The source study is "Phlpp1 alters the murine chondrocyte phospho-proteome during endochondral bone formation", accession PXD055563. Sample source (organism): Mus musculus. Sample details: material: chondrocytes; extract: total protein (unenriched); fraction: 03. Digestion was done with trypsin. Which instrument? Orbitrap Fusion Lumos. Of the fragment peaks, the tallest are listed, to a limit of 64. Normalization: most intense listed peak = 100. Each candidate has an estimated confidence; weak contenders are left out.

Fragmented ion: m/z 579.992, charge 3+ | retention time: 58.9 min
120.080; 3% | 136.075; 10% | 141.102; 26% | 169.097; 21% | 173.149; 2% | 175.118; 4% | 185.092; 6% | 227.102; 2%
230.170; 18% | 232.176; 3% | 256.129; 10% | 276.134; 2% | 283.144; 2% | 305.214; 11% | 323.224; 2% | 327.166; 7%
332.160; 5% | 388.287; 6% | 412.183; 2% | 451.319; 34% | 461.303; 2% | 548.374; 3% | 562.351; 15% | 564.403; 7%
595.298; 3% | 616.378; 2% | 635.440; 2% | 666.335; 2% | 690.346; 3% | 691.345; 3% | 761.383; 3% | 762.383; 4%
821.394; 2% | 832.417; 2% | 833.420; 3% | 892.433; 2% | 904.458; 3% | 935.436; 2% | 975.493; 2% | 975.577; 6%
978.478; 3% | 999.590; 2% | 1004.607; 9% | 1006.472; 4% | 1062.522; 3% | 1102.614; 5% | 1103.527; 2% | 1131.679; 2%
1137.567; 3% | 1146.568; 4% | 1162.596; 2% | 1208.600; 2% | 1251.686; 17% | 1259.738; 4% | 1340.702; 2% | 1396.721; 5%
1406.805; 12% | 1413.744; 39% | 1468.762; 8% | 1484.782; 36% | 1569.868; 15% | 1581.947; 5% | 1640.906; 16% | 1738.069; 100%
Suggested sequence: PAYFQRPENALK[TMTpro] (prob. 99%)
Cleavages seen: 9 of 11; Protein match: Eukaryotic translation initiation factor 3 subunit A (Eif3a, P23116); Residues: 2-13; Protein's organism: Mus musculus; Order taken from the database: P7-N9
Matched peaks: 451.32: y(1), 141.10: a(2), 169.10: b(2), 1640.91: y(11), 1569.87: y(10), 1406.81: y(9), 305.21: whole tag, 136.08: imm. Y, 564.40: y(2), 975.58: y(6), 332.16: b(3), 1259.74: y(8), 595.30: int. YFQR, 120.08: imm. F, 412.18: int. PENA, 635.44: y(3), 1103.53: b(9), 1131.68: y(7)